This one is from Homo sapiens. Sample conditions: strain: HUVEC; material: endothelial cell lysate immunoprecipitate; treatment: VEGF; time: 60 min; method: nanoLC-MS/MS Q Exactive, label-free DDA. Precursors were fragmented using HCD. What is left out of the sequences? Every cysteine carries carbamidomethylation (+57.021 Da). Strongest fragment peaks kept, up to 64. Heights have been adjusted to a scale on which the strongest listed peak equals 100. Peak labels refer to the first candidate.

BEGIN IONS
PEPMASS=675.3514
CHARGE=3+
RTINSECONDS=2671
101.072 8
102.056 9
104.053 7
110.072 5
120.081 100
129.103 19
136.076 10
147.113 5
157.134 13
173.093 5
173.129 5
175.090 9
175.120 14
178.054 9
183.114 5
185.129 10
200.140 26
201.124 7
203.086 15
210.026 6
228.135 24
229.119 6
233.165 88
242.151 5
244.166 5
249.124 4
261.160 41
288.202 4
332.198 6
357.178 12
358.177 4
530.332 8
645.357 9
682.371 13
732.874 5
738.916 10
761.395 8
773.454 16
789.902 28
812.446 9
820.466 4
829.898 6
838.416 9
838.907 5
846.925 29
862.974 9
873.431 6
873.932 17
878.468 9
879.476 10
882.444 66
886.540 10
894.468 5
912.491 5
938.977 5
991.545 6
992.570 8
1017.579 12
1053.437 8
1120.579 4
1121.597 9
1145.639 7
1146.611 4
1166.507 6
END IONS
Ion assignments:
| m/z | ion |
|---|---|
| 101.072 | imm. Q |
| 102.056 | imm. E |
| 104.053 | imm. M |
| 120.081 | imm. F |
| 157.134 | LA-CO internal |
| 175.120 | y1 |
| 185.129 | LA internal |
| 233.165 | a2 |
| 261.160 | b2 |
| 288.202 | y2 |
| 332.198 | b3 |
| 530.332 | y4 |
| 645.357 | y5 |
| 761.395 | y13^2+ |
| 773.454 | y6 |
| 789.902 | y14^2+ |
| 838.416 | y15-NH3^2+ |
| 846.925 | y15^2+ |
| 873.431 | y16-H2O^2+ |
| 873.932 | y16-NH3^2+ |
| 882.444 | y16^2+ |
| 886.540 | y7 |
| 938.977 | y17^2+ |
| 1017.579 | y8 |
| 1145.639 | y9 |
Sequences that fit:
  FLANGGDGFQMIKDELLR 99%
Modified residues: none
Molecular formula: C90H142N24O27S
Precursor mass error: +6.3 ppm
Precursor neutral mass: 2023.032 Da